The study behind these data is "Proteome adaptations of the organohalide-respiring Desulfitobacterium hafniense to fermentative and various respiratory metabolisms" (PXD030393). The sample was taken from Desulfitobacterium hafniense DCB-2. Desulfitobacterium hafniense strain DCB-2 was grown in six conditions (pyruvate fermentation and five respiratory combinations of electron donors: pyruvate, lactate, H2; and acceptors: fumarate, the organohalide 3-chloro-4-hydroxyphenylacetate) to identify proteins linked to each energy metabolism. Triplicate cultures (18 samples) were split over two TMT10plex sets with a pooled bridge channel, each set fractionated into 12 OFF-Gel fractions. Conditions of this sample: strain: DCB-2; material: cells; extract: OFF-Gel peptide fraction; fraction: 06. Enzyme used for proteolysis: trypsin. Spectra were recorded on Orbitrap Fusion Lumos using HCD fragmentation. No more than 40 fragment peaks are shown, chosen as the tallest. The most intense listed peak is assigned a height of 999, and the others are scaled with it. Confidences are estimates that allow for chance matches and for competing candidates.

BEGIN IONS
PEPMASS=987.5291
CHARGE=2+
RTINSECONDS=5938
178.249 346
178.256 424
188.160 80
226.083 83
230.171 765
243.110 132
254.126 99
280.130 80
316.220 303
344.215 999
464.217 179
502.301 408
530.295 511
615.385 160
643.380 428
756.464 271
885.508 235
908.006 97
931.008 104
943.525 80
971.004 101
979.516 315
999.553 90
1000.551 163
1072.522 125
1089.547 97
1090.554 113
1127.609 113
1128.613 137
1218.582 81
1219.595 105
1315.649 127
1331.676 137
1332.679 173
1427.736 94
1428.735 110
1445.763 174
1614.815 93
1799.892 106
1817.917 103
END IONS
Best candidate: (tmt)-NWLLENQINRPSFN
Estimated probability: 0.99
Mods: a TMT 6/10/11-plex tag on the N-terminus; Calculated monoisotopic mass: 1973.0322 Da; Error: +5.8 ppm; Share of listed intensity explained: 70%; Protein's organism: Desulfitobacterium hafniense
Interpreted peaks:
b1: 344.22
whole tag: 230.17
b2: 530.30
b3: 643.38
a2: 502.30
a1: 316.22
b4: 756.46
b5: 885.51
y4: 464.22
y11 iso1: 1332.68
a3: 615.39
b7 iso1: 1128.61
y11: 1331.68
NQ internal: 243.11
y9-NH3: 1072.52
b7: 1127.61
y9 iso1: 1090.55
y12-NH3 iso1: 1428.74
y10 iso1: 1219.60
y9: 1089.55
y12-NH3: 1427.74
b6: 999.55
y10: 1218.58
y2: 280.13